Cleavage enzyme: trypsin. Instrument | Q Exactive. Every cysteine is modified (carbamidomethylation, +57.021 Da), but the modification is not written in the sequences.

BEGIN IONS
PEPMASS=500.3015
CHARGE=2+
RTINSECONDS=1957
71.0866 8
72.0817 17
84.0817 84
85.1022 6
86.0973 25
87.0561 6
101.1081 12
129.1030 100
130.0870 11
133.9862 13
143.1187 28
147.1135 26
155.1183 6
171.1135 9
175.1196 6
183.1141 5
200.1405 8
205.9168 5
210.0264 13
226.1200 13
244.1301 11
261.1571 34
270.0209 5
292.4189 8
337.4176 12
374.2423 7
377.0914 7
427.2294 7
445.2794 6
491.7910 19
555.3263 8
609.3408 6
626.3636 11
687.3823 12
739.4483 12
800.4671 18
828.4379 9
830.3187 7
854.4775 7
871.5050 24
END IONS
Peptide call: KALNQAINK
Chance of being right: 0.99
Elemental formula: C43H78N14O13 | Monoisotopic mass: 998.5873 Da | Bonds covered: 7 of 8 | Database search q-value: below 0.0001
Matched peaks:
147.11: y1
261.16: y2
374.24: y3
445.28: y4
687.38: y6
800.47: y7
871.51: y8
200.14: b2
555.33: b5
626.36: b6
739.45: b7
129.10: y1-H2O
130.09: y1-NH3
244.13: y2-NH3
854.48: y8-NH3
183.11: b2-NH3
609.34: b6-NH3
101.11: a1
491.79: p-NH3^2+
427.23: internal-ALNQ
84.08: immonium K-NH3
86.10: immonium L/I
87.06: immonium N